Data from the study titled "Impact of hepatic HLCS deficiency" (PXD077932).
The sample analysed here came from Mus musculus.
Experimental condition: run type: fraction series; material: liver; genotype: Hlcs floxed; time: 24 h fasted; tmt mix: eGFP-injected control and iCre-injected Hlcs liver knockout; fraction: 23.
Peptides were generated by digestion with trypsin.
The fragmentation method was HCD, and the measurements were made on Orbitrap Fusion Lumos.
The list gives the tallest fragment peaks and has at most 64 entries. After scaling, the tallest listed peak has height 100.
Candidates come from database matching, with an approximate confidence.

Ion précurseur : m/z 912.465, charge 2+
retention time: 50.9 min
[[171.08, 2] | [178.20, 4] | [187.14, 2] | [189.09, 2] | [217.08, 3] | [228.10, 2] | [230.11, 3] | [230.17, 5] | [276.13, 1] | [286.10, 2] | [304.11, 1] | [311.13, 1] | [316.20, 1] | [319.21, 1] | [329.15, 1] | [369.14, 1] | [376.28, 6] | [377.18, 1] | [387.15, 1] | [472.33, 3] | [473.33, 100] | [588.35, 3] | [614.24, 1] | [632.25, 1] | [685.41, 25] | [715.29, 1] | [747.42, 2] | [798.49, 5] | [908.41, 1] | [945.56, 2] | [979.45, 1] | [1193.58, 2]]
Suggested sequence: SESTSGTTQFIPDPK[TMT6plex]
Confidence: 99%
Also possible: none
Modifications: a TMT 6/10/11-plex tag on K15 | Theoretical neutral mass: 1822.9152 Da | Share of listed intensity explained: 86% | Measured neutral mass: 1822.915 Da | Order taken from the database: S1-E2, T4-Q9
Fragment ions:
y1 +K[TMT6plex] 376.28
y2 +P 473.33
y3 +D 588.35
y4 +P 685.41
y5 +I 798.49
y6 +F 945.56
b2 +SE 217.08
b3 +S 304.11
b3-H2O 286.10
b4-H2O 387.15
b7-H2O 632.25
a2 189.09
int TQ 230.11
int QF 276.13
int TQF 377.18
cleaved tag 230.17